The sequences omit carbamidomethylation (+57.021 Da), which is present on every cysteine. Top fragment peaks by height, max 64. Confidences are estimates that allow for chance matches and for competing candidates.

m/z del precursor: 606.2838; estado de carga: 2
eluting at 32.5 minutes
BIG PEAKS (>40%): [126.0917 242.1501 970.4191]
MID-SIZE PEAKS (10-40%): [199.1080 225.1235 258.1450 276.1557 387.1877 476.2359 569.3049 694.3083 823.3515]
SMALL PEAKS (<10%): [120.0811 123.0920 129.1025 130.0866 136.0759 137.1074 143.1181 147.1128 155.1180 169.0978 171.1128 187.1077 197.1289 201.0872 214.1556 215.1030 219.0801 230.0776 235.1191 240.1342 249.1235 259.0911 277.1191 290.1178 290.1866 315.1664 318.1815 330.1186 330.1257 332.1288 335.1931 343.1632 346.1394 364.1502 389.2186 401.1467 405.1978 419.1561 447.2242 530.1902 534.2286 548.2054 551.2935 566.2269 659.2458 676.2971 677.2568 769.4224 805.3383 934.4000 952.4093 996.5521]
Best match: (+42.01)-AKFESMAEEK
Chance of being right: 98%
Alternative assignments: none
Chemical formula: C52H82N12O19S; Theoretical neutral mass: 1210.5540 Da; Error: -0.8 ppm
Annotated peaks: 120.0811 = Imm-F | 129.1025 = y1-18 | 130.0866 = y1-17 | 147.1128 = y1 | 201.0872 = internal AE | 214.1556 = a2 | 219.0801 = internal SM | 225.1235 = b2-17 | 242.1501 = b2 | 249.1235 = internal FE-28 | 258.1450 = y2-18 | 259.0911 = internal EE | 276.1557 = y2 | 277.1191 = internal FE | 290.1178 = internal SMA | 332.1288 = internal MAE | 346.1394 = internal FES-18 | 364.1502 = internal FES | 387.1877 = y3-18 | 389.2186 = b3 | 405.1978 = y3 | 476.2359 = y4 | 676.2971 = y6-18 | 694.3083 = y6 | 805.3383 = y7-18 | 823.3515 = y7 | 952.4093 = y8-18 | 970.4191 = y8

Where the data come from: This sample is of Homo sapiens origin. Protein digestion was performed with trypsin. Fragmentation by HCD.